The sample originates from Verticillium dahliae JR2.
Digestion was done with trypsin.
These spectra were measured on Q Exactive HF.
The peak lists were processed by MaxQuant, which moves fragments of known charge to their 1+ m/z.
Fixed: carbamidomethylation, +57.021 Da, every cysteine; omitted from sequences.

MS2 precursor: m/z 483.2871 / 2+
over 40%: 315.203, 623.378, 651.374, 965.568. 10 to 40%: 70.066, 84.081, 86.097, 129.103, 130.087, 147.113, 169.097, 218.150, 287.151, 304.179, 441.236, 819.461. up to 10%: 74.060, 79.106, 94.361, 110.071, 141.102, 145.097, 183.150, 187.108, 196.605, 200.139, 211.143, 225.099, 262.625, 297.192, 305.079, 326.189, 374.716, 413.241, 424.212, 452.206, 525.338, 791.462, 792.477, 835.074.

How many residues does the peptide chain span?
8 residues in total.

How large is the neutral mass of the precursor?
964.560 Da, calculated as (m/z − 1.00728) × 2.

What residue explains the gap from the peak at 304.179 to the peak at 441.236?
The match is histidine (H): gap 137.057, residue mass 137.059.

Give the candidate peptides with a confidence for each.
FRHPLPAK (confidence 0.99)

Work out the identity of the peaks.
y1 at 147.113; y2 at 218.150; y3 at 315.203; y5 at 525.338; b2 at 304.179; b3 at 441.236; b5 at 651.374; b5++ at 326.189; b6++ at 374.716; b7 at 819.461; y1-H2O at 129.103; y1-NH3 at 130.087; y2-H2O at 200.139; y3-H2O at 297.192; b2-NH3 at 287.151; b3-NH3 at 424.212; a3 at 413.241; a5 at 623.378; prec at 965.568; int PA-CO at 141.102; int PA at 169.097; int PL-CO at 183.150; int PL at 211.143; immonium P at 70.066; immonium K-NH3 at 84.081; immonium L/I at 86.097; immonium H at 110.071